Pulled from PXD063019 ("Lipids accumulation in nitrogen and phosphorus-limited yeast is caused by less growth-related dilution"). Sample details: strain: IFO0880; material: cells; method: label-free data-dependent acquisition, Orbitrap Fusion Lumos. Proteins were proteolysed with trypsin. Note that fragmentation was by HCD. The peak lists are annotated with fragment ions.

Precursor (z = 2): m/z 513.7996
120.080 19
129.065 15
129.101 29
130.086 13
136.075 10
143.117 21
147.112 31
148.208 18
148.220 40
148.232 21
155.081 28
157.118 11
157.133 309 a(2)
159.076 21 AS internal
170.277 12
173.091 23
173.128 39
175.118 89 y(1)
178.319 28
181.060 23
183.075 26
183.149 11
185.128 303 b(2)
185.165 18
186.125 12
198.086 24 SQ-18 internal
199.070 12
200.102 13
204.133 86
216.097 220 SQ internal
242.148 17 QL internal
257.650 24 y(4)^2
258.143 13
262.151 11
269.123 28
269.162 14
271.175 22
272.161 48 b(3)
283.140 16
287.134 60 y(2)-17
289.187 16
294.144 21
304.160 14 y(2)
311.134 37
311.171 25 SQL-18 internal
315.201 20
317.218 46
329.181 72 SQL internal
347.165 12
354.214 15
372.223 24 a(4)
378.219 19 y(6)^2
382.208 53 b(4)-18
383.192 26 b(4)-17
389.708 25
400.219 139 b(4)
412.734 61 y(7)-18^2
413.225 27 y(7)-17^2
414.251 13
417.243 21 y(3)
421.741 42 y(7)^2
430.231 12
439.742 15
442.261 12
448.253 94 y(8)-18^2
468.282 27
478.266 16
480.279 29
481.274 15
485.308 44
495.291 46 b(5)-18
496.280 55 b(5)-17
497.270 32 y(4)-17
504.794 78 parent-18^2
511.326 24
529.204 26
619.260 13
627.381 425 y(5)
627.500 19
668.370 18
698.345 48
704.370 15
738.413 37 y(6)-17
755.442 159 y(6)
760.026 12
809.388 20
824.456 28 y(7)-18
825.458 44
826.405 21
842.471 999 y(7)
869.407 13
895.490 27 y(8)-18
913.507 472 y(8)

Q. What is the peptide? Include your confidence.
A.
1. IASQLPLER (near certain)

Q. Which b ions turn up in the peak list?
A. b2, b3 and b4.

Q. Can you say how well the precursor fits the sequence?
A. With a calculated m/z of 513.8007, the error comes to -2.2 ppm.